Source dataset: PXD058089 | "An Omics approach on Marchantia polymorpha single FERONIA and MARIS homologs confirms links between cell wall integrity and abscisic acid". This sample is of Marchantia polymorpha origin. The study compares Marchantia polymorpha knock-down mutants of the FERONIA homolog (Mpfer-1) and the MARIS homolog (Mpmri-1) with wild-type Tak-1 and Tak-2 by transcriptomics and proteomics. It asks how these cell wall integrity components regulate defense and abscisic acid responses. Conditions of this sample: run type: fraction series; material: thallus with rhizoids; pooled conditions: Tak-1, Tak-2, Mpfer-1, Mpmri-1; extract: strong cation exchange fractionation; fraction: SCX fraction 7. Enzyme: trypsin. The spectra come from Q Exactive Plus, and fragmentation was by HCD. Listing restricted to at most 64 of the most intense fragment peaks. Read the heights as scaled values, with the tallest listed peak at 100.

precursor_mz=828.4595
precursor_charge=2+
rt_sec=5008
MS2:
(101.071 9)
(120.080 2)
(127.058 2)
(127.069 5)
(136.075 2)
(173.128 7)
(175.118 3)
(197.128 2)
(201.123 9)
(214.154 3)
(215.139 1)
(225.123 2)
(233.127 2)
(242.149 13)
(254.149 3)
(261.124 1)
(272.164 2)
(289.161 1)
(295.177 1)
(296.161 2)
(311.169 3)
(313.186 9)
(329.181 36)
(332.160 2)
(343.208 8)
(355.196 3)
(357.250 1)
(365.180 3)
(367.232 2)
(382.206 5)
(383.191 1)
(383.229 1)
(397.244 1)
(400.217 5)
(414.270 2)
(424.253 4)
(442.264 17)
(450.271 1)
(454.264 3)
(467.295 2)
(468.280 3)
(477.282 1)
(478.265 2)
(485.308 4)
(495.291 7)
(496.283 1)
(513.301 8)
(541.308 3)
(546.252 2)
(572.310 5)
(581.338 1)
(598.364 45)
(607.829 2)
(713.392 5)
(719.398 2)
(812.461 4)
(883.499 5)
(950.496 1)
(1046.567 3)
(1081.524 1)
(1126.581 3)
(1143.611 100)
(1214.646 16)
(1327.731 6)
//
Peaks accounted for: y1 at 175.12; y2 at 289.16; y5 at 598.36; y6 at 713.39; y7 at 812.46; y8 at 883.50; y9 at 1046.57; y10 at 1143.61; y10 2+ at 572.31; y11 at 1214.65; y11 2+ at 607.83; y12 at 1327.73; b2 at 201.12; b3 at 329.18; b4 at 442.26; b5 at 513.30; y5-NH3 at 581.34; y10-NH3 at 1126.58; y13-H2O 2+ at 719.40; b3-H2O at 311.17; b4-H2O at 424.25; b5-H2O at 495.29; a2 at 173.13; a4 at 414.27; a5 at 485.31; PV internal at 197.13; IQ-CO internal at 214.15; PY-CO internal at 233.13; IQ internal at 242.15; PY internal at 261.12; QLA internal at 313.19; APY internal at 332.16; AVDP internal at 383.19; PYAVD internal at 546.25; imm. Q at 101.07; imm. Y at 136.08
Likeliest peptide: SIQLAPYAVDPVLNR - 99%
Modifications: none | Elemental formula: C75H122N20O22 | Source protein: Cytochrome c-type biogenesis protein H TPR domain-containing protein (AXG93_2528s1230, A0A176WNM6) | Location: 284-298 | Species: Marchantia polymorpha | Neutral mass: 1654.904 Da